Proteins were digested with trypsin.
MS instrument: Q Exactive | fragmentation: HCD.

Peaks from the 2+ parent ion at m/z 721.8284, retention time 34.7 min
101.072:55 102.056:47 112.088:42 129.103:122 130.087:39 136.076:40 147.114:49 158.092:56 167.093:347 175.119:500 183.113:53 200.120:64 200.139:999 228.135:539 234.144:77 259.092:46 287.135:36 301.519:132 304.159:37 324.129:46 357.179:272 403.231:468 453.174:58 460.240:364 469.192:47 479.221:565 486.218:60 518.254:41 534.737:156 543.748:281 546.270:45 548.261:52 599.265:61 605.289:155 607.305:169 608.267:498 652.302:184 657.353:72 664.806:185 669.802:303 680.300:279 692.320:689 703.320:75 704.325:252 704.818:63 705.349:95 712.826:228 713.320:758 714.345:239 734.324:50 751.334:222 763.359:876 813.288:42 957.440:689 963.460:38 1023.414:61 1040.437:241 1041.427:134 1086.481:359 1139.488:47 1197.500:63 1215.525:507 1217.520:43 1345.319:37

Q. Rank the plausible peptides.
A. NIEEH[Carbamidomethyl]ASSDVER
Est. probability: 0.90

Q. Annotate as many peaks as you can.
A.
102.06  imm. E
112.09  imm. R-NH3
158.09  y1-NH3
175.12  y1
200.14  a2
228.14  b2
259.09  int(EE)
287.14  y2-NH3
304.16  y2
324.13  int(EH[Carbamidomethyl])
357.18  b3
403.23  y3
453.17  int(EEH[Carbamidomethyl])
469.19  b4-NH3
479.22  y8++
486.22  b4
518.25  y4
534.74  y9-H2O++
543.75  y9++
599.27  y10-H2O++
605.29  y5
608.27  y10++
652.30  a5
664.81  y11++
680.30  b5
692.32  y6
712.83  prec-H2O++
713.32  prec-NH3++
751.33  b6
763.36  y7
957.44  y8
1023.41  b9-NH3
1040.44  b9
1086.48  y9
1139.49  b10
1197.50  y10-H2O
1215.53  y10